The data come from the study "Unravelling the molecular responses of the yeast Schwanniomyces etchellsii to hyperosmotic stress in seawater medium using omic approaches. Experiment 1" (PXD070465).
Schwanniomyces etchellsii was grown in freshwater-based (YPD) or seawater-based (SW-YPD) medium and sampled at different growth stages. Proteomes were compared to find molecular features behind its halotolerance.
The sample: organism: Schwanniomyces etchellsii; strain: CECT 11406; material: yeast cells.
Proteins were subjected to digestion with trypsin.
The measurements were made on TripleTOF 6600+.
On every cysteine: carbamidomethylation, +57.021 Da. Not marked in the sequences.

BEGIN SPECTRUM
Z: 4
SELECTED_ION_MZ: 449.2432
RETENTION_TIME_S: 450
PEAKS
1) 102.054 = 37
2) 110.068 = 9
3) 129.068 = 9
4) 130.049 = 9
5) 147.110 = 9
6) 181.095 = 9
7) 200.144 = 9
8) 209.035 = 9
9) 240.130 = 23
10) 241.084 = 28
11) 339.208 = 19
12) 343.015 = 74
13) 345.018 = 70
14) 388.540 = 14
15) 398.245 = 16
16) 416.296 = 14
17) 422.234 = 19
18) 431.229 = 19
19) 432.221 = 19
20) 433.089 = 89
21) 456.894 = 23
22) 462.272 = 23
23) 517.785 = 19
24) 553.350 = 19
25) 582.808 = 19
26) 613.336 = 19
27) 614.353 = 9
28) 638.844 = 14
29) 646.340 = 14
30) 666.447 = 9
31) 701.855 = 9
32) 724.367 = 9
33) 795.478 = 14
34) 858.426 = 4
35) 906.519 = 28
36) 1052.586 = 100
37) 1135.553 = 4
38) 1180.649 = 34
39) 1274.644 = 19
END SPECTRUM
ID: EKVQEQEQEIHKIR
Match confidence: confident
Alternatives: none in contention
Modifications: none | Error: +0.3 ppm | Matched intensity: 43% | Observed mass: 1792.944 Da | Order taken from the database: E1-E5, K12-R14
Explained peaks: y8 1052.59 | a1 102.05 | y9 1180.65 | y7-17 906.52 | b2-18 240.13 | y7^2 462.27 | b3-18 339.21 | y8-18^2 517.79 | y4 553.35 | y6^2 398.25 | y3 416.30 | y10-18^2 646.34 | y6 795.48 | imm H 110.07 | y5 666.45 | b6-18 724.37